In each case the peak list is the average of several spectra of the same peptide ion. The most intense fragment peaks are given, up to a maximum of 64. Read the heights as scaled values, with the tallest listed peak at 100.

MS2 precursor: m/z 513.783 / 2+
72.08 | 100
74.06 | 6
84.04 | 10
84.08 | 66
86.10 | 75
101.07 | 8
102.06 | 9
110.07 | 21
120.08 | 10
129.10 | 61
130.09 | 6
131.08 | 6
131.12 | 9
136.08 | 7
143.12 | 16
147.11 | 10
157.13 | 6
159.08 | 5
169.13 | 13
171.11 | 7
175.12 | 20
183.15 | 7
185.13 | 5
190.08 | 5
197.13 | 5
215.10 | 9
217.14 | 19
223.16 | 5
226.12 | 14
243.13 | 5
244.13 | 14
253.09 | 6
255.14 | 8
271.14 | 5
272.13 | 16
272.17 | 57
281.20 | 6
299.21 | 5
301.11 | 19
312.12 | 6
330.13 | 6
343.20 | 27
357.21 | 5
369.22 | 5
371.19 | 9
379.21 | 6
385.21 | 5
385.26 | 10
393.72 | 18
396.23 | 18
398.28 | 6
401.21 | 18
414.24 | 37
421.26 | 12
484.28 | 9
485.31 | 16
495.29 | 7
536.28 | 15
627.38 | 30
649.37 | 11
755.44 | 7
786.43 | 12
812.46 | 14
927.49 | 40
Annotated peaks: 175.12 (y1) | 272.17 (y2) | 401.21 (y3) | 627.38 (y5) | 755.44 (y6) | 812.46 (y7) | 927.49 (y8) | 215.10 (b2) | 272.13 (b3) | 255.14 (y2-NH3) | 369.22 (y6-H2O²⁺) | 244.13 (a3) | 301.11 (N(+0.98)GQ internal) | 484.28 (QLIE internal) | 72.08 (Imm-V) | 84.04 (Imm-E-H2O) | 86.10 (Imm-L/I) | 101.07 (Imm-Q) | 102.06 (Imm-E)
Peptide matches:
1. VN(+0.98)GQLIEPR	high
PTMs: deamidation on N2
Explained intensity: 45%
Bonds covered: 7 of 8
Protein: Dual-specificity RNA pseudouridine synthase RluF (rluF, P32684)
Protein's organism: Escherichia coli
Residues whose order the peaks leave open: none

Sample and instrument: Biological source: Escherichia coli. Fragmentation technique: HCD.